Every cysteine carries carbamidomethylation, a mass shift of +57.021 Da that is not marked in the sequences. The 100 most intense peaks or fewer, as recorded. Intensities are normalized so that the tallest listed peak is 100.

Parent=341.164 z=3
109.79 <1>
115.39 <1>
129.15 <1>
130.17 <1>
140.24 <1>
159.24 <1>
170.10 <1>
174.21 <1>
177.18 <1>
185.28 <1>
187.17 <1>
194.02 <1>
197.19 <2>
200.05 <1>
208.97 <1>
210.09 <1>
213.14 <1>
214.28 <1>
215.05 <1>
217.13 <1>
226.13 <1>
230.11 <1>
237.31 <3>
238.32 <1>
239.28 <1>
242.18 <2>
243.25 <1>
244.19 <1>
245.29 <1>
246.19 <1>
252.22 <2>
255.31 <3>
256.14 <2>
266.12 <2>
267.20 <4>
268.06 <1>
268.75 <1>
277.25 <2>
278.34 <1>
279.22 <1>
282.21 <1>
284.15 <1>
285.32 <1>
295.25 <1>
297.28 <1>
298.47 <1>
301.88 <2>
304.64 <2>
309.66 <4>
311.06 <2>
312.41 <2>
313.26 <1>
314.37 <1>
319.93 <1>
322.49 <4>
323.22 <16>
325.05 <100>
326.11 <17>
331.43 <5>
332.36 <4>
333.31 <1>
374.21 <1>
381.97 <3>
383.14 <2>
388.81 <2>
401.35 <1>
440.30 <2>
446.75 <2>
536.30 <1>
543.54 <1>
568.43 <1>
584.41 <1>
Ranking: {"QMIDCLNK": "fair"}
Peak annotations: y6++ (381.97), y5++ or b5++ (325.05)

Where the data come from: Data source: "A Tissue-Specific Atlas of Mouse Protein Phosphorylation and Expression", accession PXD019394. The sample was obtained from Mus musculus. Experimental condition: run type: fraction series; material: brain; extract: whole proteome, in-gel tryptic digest; fraction: 12. Digest: trypsin. How were the spectra acquired? On LTQ Orbitrap, using CID. Expect fragment mass errors of up to 0.5 m/z.